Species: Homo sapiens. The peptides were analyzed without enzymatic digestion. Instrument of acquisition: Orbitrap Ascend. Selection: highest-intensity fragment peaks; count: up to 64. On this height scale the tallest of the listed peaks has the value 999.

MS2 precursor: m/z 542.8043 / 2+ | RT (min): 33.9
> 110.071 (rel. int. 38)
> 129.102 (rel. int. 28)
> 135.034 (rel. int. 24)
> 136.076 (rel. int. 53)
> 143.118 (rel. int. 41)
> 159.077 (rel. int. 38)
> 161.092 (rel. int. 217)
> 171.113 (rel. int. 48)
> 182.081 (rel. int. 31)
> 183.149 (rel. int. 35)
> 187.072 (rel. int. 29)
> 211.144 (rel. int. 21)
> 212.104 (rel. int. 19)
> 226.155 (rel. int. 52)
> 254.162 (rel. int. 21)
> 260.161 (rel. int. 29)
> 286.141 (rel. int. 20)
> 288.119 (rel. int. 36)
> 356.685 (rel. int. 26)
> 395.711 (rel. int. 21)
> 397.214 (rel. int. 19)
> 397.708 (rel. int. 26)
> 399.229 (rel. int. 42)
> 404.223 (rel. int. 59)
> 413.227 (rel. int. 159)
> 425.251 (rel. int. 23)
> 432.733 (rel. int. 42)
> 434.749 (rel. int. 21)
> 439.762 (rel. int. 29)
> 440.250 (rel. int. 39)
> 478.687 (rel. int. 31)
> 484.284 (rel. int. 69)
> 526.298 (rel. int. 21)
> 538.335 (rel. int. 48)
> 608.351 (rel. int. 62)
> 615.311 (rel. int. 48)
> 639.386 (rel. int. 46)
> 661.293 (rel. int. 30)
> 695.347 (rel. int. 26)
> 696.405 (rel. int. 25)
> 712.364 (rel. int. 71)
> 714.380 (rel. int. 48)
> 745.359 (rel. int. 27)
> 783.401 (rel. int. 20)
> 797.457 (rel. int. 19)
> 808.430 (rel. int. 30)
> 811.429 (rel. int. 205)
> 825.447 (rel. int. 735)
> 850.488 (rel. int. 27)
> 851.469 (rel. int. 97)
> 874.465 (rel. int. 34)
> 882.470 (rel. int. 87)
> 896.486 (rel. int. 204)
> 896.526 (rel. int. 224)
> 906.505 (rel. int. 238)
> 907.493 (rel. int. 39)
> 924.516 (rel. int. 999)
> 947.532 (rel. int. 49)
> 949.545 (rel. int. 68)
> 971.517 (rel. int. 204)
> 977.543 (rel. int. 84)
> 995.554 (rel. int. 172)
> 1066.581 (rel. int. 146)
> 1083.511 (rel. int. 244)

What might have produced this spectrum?
LPKAQTGEVAA
P(correct): 99%
Other possibilities: nothing close

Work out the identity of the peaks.
924.516 (b9); 825.447 (b8); 906.505 (b9-18); 896.526 (a9); 161.092 (y2); 971.517 (y10); 995.554 (b10); 413.227 (b8(2+)); 977.543 (b10-18); 404.223 (b8-18(2+)); 226.155 (internal PK); 171.113 (internal VA); 538.335 (b5); 639.386 (b6); 143.118 (internal VA-28); 907.493 (b9-17); 159.077 (internal TG); 288.119 (internal TGE); 183.149 (a2); 874.465 (y9); 187.072 (internal GE); 260.161 (y3); 696.405 (b7); 425.251 (internal PKAQ); 211.144 (b2); 526.298 (internal PKAQT); 286.141 (internal GEV); 797.457 (a8)

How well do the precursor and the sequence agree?
That is an error of +1.5 ppm, since the calculated m/z is 542.8035.

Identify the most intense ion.
m/z 924.516 is due to b9, that is, the first 9 residues (LPKAQTGEV), charge 1+.